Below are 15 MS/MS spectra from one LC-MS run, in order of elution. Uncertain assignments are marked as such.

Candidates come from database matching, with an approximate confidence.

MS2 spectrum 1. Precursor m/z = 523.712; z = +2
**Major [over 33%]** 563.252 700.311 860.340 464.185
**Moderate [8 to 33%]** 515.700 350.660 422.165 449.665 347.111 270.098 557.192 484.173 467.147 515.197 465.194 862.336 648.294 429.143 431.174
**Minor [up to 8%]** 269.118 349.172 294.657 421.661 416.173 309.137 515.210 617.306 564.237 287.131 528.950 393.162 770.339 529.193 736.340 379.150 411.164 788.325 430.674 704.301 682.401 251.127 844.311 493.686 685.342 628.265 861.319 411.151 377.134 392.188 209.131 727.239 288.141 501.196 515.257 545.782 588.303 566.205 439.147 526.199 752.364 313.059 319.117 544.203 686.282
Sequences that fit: {"WC[Carbamidomethyl]HVC[Carbamidomethyl]ER": "90%"}
Molecular formula: C43H63N15O12S2
Matched intensity: 58%
Termini: one end was not made by the enzyme
Peaks accounted for: y4 563.252, y5 700.311, y6 860.340, y3 464.185, y5^2 350.660, y6-17^2 422.165, b2 347.111, C[Carbamidomethyl]HVC[Carbamidomethyl] internal 557.192, b3 484.173, y6-18^2 421.661, precursor-17^2 515.210, y2-17 287.131, y6^2 430.674, HVC[Carbamidomethyl]E internal 526.199, a2 319.117

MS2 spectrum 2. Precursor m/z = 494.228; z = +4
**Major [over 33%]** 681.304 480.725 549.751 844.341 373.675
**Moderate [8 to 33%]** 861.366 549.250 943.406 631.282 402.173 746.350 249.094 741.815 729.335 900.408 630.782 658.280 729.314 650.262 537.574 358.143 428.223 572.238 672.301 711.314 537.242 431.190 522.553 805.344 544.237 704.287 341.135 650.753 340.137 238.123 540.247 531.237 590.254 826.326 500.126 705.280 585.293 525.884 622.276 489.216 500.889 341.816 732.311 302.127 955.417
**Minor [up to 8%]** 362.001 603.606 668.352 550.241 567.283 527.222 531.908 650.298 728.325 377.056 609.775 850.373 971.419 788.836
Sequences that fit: {"FSIQHTYHVDANDRDR": "99%"}
Molecular formula: C84H124N28O28
Matched intensity: 54%
Termini: one end was not made by the enzyme
Peaks accounted for: y11^2 681.304, y8^2 480.725, y7-17 844.341, y6^2 373.675, y7 861.366, y9^2 549.250, y8-17 943.406, y10^2 isotope 631.282, HTY internal 402.173, y6 746.350, y6-17 729.335, b15^2 900.408, y10^2 630.782, y5-17 658.280, y3-18 428.223, y11-18^2 672.301, y7^2 431.190, y13-17^2 805.344, y4-17 544.237, y9-18^2 540.247, y10-17^2 622.276, b11^2 650.298, y6-18 728.325

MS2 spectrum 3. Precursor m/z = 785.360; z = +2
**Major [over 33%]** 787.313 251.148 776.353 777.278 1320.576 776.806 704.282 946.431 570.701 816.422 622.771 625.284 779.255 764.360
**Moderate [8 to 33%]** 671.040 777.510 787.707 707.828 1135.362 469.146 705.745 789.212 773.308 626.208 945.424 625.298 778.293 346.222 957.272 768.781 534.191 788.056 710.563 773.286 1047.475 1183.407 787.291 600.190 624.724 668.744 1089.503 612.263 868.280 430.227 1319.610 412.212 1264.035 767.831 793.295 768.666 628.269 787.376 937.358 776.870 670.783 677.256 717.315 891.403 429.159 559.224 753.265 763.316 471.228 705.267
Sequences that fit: not identified

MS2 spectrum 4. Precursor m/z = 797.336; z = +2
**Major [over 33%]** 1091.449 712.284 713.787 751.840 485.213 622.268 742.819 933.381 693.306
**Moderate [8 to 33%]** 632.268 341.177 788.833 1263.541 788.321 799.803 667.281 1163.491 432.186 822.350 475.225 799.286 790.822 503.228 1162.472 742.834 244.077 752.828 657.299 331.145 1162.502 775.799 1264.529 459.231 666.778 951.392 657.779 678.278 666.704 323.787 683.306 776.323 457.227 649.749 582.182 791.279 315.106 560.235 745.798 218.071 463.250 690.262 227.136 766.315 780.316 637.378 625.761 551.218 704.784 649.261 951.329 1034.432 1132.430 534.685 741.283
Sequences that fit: {"GIC[Carbamidomethyl]TAGT[Dehydrated]EEAC[Carbamidomethyl]MVGR": "55%", "GIC[Carbamidomethyl]TAGTE[Dehydrated]EAC[Carbamidomethyl]MVGR": "35%"}
Peaks accounted for (top candidate): y10 1091.449, y13^2 712.284, b5-18 485.213, y5 622.268, y8-18 933.381, y6 693.306, y12^2 632.268, precursor-17^2 788.833, y12 1263.541, precursor-18^2 788.321, b4 432.186, y7 822.350, a5 475.225, b5 503.228, b3 331.145, y11 1162.502, y8 951.392, b6 560.235, y9 1034.432, b11 1132.430

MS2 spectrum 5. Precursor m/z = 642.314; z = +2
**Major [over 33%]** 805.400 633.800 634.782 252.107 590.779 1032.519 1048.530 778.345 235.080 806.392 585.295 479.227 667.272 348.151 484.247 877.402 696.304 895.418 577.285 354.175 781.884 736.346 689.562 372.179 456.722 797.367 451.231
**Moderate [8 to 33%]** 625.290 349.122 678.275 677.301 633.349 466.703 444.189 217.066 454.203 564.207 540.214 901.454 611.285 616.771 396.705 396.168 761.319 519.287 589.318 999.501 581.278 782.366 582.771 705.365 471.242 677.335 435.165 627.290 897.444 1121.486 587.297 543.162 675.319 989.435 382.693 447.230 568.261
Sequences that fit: {"NHNLTDTVQNK": "75%"}
Peaks accounted for: y7 805.400, precursor-17^2 633.800, b2 252.107, y9 1032.519, b7-18 778.345, b2-17 235.080, y10^2 585.295, b4 479.227, b6^2 348.151, b8-18 877.402, b8 895.418, y3-17 372.179, y8-17^2 451.231, b3-17 349.122, b6-17 678.275, b6-18 677.301, y8-17 901.454, y5 589.318

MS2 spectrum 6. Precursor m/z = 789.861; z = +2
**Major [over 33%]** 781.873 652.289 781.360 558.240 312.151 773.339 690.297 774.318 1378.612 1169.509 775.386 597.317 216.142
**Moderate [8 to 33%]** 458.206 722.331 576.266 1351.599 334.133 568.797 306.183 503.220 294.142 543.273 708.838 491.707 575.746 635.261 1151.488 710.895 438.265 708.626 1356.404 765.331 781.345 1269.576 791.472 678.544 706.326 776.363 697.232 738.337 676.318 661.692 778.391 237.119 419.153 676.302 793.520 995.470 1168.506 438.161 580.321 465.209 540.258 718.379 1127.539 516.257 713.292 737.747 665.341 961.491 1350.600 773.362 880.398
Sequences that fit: no peptide assigned

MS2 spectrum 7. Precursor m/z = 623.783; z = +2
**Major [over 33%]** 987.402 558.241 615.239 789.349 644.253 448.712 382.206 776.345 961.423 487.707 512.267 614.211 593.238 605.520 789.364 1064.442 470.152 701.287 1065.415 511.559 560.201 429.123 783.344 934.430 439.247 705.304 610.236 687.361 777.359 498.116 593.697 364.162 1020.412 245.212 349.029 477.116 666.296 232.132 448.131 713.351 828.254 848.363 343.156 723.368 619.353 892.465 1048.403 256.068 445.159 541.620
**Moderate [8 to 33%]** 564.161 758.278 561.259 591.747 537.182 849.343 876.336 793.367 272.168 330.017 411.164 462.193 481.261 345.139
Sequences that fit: {"LDNQSQEEQR": "40%"}
Peaks accounted for: b5 558.241, y6 776.345, b3 343.156, y4 561.259

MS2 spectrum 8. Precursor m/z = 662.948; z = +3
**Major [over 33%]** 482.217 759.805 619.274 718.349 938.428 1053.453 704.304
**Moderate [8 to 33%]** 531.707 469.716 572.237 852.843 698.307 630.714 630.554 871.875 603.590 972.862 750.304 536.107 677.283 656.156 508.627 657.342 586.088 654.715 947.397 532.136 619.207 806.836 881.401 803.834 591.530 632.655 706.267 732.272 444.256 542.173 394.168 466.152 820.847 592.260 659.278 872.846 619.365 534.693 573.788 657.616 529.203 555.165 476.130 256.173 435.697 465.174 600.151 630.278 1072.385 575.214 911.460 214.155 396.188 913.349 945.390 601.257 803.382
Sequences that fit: {"PM[Oxidation]QLSMTEDGYVHYGDK": "70%", "PMQLSM[Oxidation]TEDGYVHYGDK": "30%"}
Peaks accounted for (top candidate): y4 482.217, y5 619.274, y6 718.349, y8 938.428, y9 1053.453, b6 704.304, y8^2 469.716, y15^2 871.875, y7 881.401, y16^2 945.390, y5-18 601.257

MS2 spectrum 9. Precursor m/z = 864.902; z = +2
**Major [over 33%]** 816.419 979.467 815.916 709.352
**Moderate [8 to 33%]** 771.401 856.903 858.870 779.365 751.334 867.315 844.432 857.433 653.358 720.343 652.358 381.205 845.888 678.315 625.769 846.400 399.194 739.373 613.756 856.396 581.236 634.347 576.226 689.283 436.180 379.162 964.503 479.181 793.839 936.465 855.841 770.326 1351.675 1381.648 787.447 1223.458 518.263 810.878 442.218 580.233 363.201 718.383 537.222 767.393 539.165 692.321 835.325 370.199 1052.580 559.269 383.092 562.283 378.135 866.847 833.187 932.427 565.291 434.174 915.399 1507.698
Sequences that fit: {"PLS[Phospho]TTGILSSSSAASNR": "80%", "PLSTT[Phospho]GILSSSSAASNR": "10%", "PLST[Phospho]TGILSSSSAASNR": "5%"}
Peaks accounted for (top candidate): y10 979.467, precursor-98^2 815.916, precursor-17^2 isotope 856.903, y8 779.365, y15-17^2 751.334, b7-98 652.358, b4-98 381.205, precursor-17^2 856.396, b4 479.181, y14 1351.675, y5 518.263, b5 580.233, y16-98^2 767.393, y7 692.321, b3 378.135, b9-18 932.427

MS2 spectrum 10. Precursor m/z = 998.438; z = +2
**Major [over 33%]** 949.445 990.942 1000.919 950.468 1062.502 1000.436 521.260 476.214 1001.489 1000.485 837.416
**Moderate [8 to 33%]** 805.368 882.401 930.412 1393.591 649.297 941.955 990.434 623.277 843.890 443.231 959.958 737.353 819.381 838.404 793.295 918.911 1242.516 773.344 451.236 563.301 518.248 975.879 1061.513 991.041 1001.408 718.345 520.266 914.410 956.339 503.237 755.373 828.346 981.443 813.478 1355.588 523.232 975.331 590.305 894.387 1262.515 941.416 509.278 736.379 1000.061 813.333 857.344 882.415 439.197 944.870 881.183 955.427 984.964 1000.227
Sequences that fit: {"YFQTTLT[Phospho]PVESEANTSK": "40%", "YFQTTLTPVES[Phospho]EANTSK": "20%"}
Peaks accounted for (top candidate): precursor-98^2 949.445, b7-98 837.416, b5-18 623.277, b6-17 737.353, y11 1242.516, y10 1061.513, y7-18 718.345, y5 520.266, y5-17 503.237, y12 1355.588, b6-18 736.379, b3 439.197

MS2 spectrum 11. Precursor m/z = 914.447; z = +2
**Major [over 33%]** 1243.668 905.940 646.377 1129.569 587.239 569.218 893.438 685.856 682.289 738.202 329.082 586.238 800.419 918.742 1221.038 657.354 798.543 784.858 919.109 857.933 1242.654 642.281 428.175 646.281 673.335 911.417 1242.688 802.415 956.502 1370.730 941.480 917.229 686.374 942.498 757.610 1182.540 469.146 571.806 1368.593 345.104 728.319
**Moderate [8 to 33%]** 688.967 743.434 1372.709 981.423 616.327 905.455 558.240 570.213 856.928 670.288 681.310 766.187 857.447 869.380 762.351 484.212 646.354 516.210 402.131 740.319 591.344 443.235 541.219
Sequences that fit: {"DNDIGAISTTGHGESILK": "99%"}
Molecular formula: C76H126N22O30
Matched intensity: 34%
Termini: one end was not made by the enzyme
Peaks accounted for: precursor-17^2 905.940, y6 646.377, y11 1129.569, b6-17 569.218, y14^2 685.856, b7-17 682.289, b6 586.238, y13^2 657.354, b16^2 784.858, y12 1242.654, y14 1370.730, b12 1182.540, b14 1368.593, b3 345.104, b15^2 728.319, precursor-18^2 905.455, y17^2 856.928, b7-18 681.310, b9-18 869.380

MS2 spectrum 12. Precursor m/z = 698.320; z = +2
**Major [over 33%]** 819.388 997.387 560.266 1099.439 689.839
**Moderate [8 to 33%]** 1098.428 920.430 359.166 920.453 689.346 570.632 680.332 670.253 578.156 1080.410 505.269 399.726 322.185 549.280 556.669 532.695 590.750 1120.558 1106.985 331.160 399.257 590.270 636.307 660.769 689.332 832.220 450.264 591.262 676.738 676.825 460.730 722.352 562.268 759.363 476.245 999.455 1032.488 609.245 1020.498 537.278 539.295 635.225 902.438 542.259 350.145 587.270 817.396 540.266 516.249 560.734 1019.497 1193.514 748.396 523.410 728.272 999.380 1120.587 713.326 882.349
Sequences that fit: {"ALLTDWSDDTMK": "80%"}
Peaks accounted for: y8 997.387, y9 isotope 1099.439, y9 1098.428, y9-18 1080.410, b4 399.257, precursor-18^2 689.332, b9-18 999.455, y5 609.245, b8 902.438, y10-18 1193.514, y7 882.349

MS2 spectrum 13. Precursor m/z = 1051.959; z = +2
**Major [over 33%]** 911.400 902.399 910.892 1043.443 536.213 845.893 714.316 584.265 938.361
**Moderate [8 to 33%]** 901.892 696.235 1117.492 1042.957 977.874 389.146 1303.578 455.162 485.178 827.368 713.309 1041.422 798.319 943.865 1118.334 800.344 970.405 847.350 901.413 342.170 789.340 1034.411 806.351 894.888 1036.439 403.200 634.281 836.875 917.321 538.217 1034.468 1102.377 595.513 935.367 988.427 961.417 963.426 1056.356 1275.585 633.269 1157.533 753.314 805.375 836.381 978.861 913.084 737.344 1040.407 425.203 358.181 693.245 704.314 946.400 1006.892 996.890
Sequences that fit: {"GQERPDDFTASVSEGIMTY": "60%"}
Peaks accounted for: b17^2 isotope 911.400, b17-17^2 902.399, b17^2 910.892, precursor-17^2 1043.443, y5 584.265, b17-18^2 901.892, b10 1117.492, precursor-18^2 1042.957, b12 1303.578, y6 713.309, b7 798.319, y7 800.344, y16^2 894.888, b16-17^2 836.875, b18^2 961.417, a12 1275.585, b16-18^2 836.381

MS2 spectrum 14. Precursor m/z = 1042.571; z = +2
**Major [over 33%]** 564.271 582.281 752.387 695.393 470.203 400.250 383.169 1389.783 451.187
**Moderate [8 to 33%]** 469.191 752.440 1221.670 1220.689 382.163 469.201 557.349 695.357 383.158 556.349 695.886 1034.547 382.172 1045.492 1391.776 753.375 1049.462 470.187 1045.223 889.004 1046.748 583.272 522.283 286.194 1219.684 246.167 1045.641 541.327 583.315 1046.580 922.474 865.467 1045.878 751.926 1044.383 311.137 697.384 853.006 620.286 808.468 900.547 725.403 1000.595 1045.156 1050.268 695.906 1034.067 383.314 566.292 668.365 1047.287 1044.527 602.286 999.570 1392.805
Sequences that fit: {"VN[Ammonia-loss]NASLIGLGYTQTLRPGVK": "20%", "VNN[Ammonia-loss]ASLIGLGYTQTLRPGVK": "20%"}
Peaks accounted for (top candidate): b6-18 564.271, b6 582.281, b8 752.387, y13^2 695.393, y4 400.250, y13 1389.783, b5-18 451.187, b5 469.201, b7 695.357, y5 556.349, b4 382.172, y11 1219.684, b10 922.474, b9 865.467, y14^2 751.926, b3 311.137, y15^2 808.468, precursor-17^2 1034.067, y9 999.570

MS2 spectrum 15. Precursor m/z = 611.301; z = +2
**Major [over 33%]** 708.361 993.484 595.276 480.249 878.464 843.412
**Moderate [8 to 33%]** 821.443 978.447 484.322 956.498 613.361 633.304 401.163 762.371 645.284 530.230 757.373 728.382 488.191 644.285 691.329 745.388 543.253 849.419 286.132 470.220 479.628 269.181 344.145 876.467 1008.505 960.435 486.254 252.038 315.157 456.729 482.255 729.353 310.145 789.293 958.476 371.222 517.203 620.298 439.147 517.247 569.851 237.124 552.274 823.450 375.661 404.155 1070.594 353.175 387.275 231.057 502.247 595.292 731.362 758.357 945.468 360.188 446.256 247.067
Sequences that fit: {"DIN[Deamidated]GLIDAFSR": "99%"}
Molecular formula: C53H84N14O19
Matched intensity: 35%
Peaks accounted for: y6 708.361, y9 993.484, y5 595.276, y4 480.249, y8 878.464, y7 821.443, b4 401.163, y6-17 691.329, b3 344.145

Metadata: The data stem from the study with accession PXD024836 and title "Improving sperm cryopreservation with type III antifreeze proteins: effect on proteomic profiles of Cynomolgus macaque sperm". Conditions of this sample: organism: Macaca fascicularis; material: sperm. Digested with trypsin. What were the spectra measured on? timsTOF Pro.